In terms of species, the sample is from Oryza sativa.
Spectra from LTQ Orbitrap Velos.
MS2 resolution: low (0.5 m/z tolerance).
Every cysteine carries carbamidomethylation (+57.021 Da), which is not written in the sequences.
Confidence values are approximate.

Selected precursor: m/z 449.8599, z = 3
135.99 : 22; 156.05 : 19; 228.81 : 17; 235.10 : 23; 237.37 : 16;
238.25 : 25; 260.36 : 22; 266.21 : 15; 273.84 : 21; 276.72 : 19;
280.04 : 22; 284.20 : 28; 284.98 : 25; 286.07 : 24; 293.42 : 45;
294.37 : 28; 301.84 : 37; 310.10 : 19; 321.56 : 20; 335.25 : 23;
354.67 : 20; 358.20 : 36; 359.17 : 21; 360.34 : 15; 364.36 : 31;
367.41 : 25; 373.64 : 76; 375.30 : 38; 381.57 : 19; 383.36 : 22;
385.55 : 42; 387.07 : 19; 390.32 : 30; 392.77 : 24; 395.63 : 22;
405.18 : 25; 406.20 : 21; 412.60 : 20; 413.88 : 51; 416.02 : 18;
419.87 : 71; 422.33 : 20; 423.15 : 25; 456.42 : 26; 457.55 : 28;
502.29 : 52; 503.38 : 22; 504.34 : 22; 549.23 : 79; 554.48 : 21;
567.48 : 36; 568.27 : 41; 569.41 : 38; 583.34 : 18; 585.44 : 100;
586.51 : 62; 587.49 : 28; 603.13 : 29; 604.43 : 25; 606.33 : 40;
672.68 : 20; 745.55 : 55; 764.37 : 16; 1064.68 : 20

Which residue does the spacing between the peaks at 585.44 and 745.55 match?
The residue mass of cysteine (C) with carbamidomethylation is 160.03, which matches the gap of 160.11.

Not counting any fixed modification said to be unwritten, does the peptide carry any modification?
Yes. Reportable: phosphorylation on T1.

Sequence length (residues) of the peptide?
10 amino acid residues.

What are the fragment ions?
b(3) = 457.55, b(4) = 585.44, b(4) 2+ = 293.42, b(5) = 745.55, b(4)-H2O = 567.48

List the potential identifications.
- T[+79.9663]DCKCVMVVR | 95%

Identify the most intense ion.
The peak at m/z 585.44 is b(4): the first 4 residues (TDCK), charge 1+.

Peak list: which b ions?
b3, b4 and b5.

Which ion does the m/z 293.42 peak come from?
mz=293.42; ion=b(4) 2+; description=the first 4 residues (TDCK), charge 2+